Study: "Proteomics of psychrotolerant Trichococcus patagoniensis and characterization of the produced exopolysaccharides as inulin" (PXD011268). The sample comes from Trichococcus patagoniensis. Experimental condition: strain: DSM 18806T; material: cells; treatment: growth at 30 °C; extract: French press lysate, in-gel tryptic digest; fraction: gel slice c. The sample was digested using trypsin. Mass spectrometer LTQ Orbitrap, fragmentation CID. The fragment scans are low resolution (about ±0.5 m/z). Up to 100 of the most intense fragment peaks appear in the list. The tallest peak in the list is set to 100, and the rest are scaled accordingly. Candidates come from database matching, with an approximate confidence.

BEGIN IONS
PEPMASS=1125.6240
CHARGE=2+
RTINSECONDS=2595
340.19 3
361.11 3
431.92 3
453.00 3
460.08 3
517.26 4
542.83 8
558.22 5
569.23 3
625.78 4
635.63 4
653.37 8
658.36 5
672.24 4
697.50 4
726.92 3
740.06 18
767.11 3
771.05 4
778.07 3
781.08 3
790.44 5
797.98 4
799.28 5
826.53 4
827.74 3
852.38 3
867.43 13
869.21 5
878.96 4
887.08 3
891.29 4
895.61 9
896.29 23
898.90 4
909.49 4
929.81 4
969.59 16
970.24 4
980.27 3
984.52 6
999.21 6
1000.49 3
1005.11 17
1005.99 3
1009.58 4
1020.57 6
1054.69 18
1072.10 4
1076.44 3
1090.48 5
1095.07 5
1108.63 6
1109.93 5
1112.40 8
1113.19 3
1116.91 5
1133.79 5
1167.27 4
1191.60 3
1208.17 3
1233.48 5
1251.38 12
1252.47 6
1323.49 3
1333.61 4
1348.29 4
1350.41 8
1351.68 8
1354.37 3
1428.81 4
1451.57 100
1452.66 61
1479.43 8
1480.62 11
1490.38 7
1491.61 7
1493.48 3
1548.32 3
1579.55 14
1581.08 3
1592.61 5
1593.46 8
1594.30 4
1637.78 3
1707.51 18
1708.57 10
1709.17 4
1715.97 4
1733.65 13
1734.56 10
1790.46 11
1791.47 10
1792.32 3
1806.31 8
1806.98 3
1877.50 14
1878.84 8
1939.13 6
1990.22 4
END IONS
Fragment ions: 431.92 a5, 460.08 b5, 542.83 y5, 740.06 b15^2, 799.28 b9, 867.43 y16^2, 895.61 y17^2, 896.29 b10, 969.59 y18^2, 999.21 y9, 1005.11 y19^2, 1054.69 y20^2, 1112.40 y10, 1233.48 b13-H2O, 1251.38 b13, 1252.47 b13 isotope, 1350.41 b14, 1354.37 y12, 1451.57 y13, 1452.66 y13 isotope, 1479.43 b15, 1579.55 y14, 1592.61 b16, 1707.51 b17, 1708.57 b17 isotope, 1733.65 y16, 1734.56 y16 isotope
Proposed peptide: AAVAFGPGKPLEIVEIDVAEPK (0.99)
PTMs: none | Molecular formula: C104H168N24O31 | Mass error: +1.2 ppm | Explained intensity: 55% | Bonds covered: 14 of 21 | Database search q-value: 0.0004 | Protein's organism: Trichococcus patagoniensis